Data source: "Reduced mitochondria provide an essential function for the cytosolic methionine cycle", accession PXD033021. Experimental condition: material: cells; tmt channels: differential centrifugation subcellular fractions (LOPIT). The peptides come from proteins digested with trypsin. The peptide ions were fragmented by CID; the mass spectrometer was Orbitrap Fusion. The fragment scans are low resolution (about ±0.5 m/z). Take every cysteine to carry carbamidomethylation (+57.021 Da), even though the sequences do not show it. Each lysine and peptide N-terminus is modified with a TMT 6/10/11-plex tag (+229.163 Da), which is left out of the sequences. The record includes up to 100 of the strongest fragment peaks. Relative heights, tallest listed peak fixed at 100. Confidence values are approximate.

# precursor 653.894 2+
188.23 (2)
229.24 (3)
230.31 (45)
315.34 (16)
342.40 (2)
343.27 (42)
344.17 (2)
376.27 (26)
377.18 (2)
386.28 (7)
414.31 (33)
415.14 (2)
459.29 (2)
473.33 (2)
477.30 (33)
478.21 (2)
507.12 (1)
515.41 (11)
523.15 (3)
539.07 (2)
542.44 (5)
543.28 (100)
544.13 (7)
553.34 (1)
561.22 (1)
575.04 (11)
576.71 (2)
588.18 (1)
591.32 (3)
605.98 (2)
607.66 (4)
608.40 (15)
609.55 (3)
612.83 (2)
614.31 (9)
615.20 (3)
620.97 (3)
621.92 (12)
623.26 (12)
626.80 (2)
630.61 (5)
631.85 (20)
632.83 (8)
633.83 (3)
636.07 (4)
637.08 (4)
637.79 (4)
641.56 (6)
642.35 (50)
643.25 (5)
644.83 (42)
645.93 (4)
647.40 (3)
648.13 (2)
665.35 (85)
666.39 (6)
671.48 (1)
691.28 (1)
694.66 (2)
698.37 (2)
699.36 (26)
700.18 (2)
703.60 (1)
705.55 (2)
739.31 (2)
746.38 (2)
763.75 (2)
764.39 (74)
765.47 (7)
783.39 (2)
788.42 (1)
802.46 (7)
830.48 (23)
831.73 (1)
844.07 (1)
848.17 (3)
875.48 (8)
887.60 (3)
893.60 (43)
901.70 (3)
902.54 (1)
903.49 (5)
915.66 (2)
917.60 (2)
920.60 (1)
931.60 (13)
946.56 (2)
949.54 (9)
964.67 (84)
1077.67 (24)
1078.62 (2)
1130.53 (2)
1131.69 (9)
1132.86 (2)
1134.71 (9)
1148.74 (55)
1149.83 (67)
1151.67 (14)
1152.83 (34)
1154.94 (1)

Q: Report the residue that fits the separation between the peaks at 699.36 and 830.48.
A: Between the peaks lies a gap of 131.12, matching methionine (M), for which the residue mass is 131.04.

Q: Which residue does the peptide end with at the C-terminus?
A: Residue: lysine (K).

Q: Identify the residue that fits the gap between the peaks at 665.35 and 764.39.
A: Gap: 99.04 | Match: valine (V) | Residue mass: 99.07

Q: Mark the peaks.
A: {"315.34": "a1", "343.27": "b1", "376.27": "y1", "377.18": "y1 M+1", "386.28": "a2", "414.31": "b2", "415.14": "b2 M+1", "477.30": "y2", "478.21": "y2 M+1", "515.41": "a3", "543.28": "b3", "544.13": "b3 M+1", "591.32": "y3-NH3", "608.40": "y3", "609.55": "y3 M+1", "642.35": "b4", "643.25": "b4 M+1", "644.83": "p-H2O²⁺", "647.40": "y4-H2O", "665.35": "y4", "666.39": "y4 M+1", "699.36": "b5", "700.18": "b5 M+1", "764.39": "y5", "765.47": "y5 M+1", "802.46": "a6", "830.48": "b6", "875.48": "y6-H2O", "893.60": "y6", "903.49": "a7", "931.60": "b7", "946.56": "y7-H2O", "964.67": "y7"}

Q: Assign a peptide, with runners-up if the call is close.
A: LAEVGMTK (99%)

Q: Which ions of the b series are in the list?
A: b1, b2, b3, b4, b5, b6 and b7.

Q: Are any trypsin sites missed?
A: No, none.

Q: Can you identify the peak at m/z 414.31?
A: m/z 414.31 corresponds to b2, i.e. the first 2 residues (LA), charge 1+.